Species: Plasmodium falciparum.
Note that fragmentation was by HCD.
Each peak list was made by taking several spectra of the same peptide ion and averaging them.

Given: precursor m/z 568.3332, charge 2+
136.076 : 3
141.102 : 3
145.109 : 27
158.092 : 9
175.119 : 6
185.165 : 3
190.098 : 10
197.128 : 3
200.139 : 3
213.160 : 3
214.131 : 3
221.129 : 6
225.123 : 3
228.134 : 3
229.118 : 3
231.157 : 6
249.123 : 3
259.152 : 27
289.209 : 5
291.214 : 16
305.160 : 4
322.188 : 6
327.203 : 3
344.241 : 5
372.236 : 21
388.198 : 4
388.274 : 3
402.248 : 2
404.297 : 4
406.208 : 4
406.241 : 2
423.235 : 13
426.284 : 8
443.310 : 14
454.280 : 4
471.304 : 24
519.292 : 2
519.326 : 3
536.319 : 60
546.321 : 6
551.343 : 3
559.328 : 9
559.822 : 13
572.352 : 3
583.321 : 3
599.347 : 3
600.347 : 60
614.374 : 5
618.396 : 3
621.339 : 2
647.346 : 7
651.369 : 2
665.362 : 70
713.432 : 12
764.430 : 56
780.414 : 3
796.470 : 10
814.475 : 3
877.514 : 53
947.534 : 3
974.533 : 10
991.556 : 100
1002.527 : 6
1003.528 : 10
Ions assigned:
175.119,y1
322.188,y2
423.235,y3
536.319,y4
665.362,y5
764.430,y6
877.514,y7
259.152,b1
372.236,b2
471.304,b3
600.347,b4
713.432,b5
814.475,b6
158.092,y1-NH3
305.160,y2-NH3
406.208,y3-NH3
519.292,y4-NH3
647.346,y5-H2O
454.280,b3-NH3
583.321,b4-NH3
796.470,b6-H2O
231.157,a1
344.241,a2
443.310,a3
572.352,a4
559.328,p-H2O 2+
559.822,p-NH3 2+
185.165,internal LV-CO
213.160,internal LV
221.129,internal TF-CO
229.118,internal VE
249.123,internal TF
145.109,cleaved tag
Likeliest peptide: [iTRAQ4plex]-NLVEITFR (near certain, 99%)
PTMs: an iTRAQ 4-plex tag on the N-terminus
Molecular formula: C49[13C]3H86N13[15N]O14
Monoisotopic mass: 1134.6519 Da
From protein: Vacuolar iron transporter (VIT, Q8I5I0)
Location: 145-152
Taxon: Plasmodium falciparum
Residues whose order the peaks leave open: none